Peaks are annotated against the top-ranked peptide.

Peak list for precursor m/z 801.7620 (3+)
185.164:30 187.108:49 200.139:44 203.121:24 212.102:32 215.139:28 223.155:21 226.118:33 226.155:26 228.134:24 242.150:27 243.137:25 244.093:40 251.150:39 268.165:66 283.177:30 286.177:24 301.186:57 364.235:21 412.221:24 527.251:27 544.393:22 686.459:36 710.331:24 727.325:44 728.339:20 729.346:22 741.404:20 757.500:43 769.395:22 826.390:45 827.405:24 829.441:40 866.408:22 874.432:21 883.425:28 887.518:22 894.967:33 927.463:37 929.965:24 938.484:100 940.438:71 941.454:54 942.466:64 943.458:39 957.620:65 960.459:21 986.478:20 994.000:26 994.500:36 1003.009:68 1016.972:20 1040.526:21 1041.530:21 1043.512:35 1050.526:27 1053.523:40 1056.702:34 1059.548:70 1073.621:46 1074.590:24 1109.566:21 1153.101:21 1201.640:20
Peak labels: 187.108 b(2)+, 200.139 y(3)-NH3++, 268.165 b(3)-H2O+, 286.177 b(3)+, 544.393 y(4)+, 829.441 y(13)++, 887.518 y(7)+, 894.967 y(14)++, 929.965 y(15)-NH3++, 938.484 y(15)++, 994.000 y(16)-H2O++, 994.500 b(17)++, 1003.009 y(16)++, 1050.526 y(17)-H2O++, 1059.548 y(17)++, 1073.621 y(8)+
Possible identities:
- VSVLESMIDDLQWDIDKIRK (prob. 0.99)
Modified residues: none | Molecular formula: C106H175N27O34S | Theoretical neutral mass: 2402.2515 Da | Precursor mass error: +5.2 ppm | Matched intensity: 32% | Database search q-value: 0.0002 | Source protein: E3 ubiquitin-protein ligase BRE1A (Rnf20, Q5DTM8) | Residues: 264-283 | Taxon: Mus musculus | Observed mass: 2402.264 Da

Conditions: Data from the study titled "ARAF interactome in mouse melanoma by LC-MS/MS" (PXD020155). Source organism: Mus musculus. Proteins were proteolysed with trypsin. These are HCD spectra acquired on Q Exactive HF-X.